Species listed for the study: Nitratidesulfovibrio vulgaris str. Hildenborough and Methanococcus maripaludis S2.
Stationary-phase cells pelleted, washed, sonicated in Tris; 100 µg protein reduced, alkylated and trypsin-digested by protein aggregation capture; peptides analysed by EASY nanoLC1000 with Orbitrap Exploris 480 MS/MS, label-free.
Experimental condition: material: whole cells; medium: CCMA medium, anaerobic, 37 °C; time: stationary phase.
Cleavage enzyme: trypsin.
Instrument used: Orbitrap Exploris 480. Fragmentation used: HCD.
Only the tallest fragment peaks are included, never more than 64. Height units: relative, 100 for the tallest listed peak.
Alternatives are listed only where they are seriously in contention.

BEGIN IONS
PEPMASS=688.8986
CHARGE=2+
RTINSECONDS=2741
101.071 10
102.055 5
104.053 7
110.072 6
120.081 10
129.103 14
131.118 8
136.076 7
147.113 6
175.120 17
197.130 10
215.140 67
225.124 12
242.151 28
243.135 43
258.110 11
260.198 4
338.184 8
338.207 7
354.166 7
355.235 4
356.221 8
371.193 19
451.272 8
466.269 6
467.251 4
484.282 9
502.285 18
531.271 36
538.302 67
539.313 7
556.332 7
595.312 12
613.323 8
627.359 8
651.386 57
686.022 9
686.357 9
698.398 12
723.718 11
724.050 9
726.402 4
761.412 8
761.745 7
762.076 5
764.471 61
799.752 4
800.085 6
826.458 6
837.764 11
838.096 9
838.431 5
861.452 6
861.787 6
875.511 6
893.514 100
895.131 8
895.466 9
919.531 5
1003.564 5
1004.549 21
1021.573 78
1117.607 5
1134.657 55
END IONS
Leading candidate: EILQELISIYR (confident)
Modifications: none | Calculated mass: 1375.7711 Da | Error: +8.4 ppm | Share of listed intensity explained: 73% | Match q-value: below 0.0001 | Protein match: CBS domain-containing protein (MMP0052, Q6M165) | Position in protein: 9-19 | Taxon: Methanococcus maripaludis | Order taken from the database: E1-I2
Marked peaks: y1 175.12, y2 338.18, y3 451.27, y4 538.30, y5 651.39, y6 764.47, y7 893.51, y8 1021.57, y9 1134.66, b2 243.14, b3 356.22, b4 484.28, b5 613.32, b6 726.40, y7-H2O 875.51, y8-H2O 1003.56, y8-NH3 1004.55, y8-H2O²⁺ 502.29, b2-H2O 225.12, b3-H2O 338.21, b4-H2O 466.27, b4-NH3 467.25, b5-H2O 595.31, a1 102.06, a2 215.14, int. LQ 242.15, int. QE 258.11, int. ILQ 355.24, int. LQE 371.19, Imm-Q 101.07, Imm-Y 136.08